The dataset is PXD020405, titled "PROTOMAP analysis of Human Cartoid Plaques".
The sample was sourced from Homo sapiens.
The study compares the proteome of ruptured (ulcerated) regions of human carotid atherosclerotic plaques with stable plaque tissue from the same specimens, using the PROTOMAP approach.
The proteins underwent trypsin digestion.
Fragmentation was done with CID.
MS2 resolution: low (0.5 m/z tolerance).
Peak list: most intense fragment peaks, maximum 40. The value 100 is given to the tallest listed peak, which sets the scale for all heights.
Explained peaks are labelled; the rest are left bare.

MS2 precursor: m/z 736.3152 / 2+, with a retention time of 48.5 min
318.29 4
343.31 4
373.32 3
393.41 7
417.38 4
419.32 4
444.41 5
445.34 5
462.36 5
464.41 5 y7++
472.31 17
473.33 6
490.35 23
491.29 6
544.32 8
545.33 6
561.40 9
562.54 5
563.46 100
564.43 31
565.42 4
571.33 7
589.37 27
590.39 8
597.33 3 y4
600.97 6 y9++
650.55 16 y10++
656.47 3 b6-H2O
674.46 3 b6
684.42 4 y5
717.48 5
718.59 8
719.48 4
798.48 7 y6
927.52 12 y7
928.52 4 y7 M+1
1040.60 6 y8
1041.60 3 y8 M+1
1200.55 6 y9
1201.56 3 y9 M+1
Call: TAVC(+57.02)IENSC(+71.04)M(+15.99)EK - 40%